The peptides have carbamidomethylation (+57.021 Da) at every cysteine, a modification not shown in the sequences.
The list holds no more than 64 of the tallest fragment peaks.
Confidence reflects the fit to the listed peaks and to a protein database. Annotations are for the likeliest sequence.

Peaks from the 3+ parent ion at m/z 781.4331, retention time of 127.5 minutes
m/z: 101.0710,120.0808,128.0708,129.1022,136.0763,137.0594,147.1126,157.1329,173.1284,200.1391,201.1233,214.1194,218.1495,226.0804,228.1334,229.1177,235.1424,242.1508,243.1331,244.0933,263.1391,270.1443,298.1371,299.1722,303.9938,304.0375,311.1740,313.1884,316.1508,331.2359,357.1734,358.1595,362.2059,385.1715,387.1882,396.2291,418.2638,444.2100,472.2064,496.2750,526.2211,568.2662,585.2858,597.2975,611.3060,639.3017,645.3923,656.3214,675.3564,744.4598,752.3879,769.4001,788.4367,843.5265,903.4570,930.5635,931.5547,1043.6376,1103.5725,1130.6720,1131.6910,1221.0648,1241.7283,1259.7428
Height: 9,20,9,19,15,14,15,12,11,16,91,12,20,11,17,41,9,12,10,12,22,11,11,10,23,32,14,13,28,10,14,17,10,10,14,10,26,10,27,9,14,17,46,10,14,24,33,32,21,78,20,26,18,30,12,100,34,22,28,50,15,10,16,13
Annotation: y1 +K = 147.1126, y2 +A = 218.1495, y3 +I = 331.2359, y4 +S = 418.2638, y6 +NL = 645.3923, y7 +V = 744.4598, y8 +V = 843.5265, y9 +S = 930.5635, y10 +L = 1043.6376, y11 +S = 1130.6720, b2 +DL = 229.1177, b3 +E = 358.1595, b4 +N = 472.2064, b5 +L = 585.2858, b6 +A = 656.3214, b7 +I = 769.4001, y1-H2O = 129.1022, y2-H2O = 200.1391, b5-NH3 = 568.2662, b6-NH3 = 639.3017, b7-NH3 = 752.3879, a2 = 201.1233, a4 = 444.2100, VN internal = 214.1194, EN-H2O internal = 226.0804, NL internal = 228.1334, IQ internal = 242.1508, LE internal = 243.1331, EN internal = 244.0933, ISD-H2O internal = 298.1371, NLA internal = 299.1722, VVN internal = 313.1884, ISD internal = 316.1508, LEN internal = 357.1734, AISD internal = 387.1882, Imm-Q = 101.0710
Interpretation: DLENLAISDIQSLSVVNLSIAK
Estimated confidence: confident, 99%
PTMs: none
Elemental formula: C102H176N26O36
Theoretical neutral mass: 2341.2741 Da
Matched intensity: 68%
Bonds covered: 16 of 21
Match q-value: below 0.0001
From protein: Nickel ABC transporter permease protein (nikCD, A0AAI8MN08)
Protein's organism: Helicobacter cinaedi
Observed mass: 2341.277 Da

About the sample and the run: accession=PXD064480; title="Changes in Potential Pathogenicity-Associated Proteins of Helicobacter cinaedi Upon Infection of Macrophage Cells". Origin (species): Helicobacter cinaedi CCUG 18818 = ATCC BAA-847. Recorded for this sample: strain: ATCC BAA-847. Protease for the digest: trypsin. Acquisition instrument: Q Exactive HF.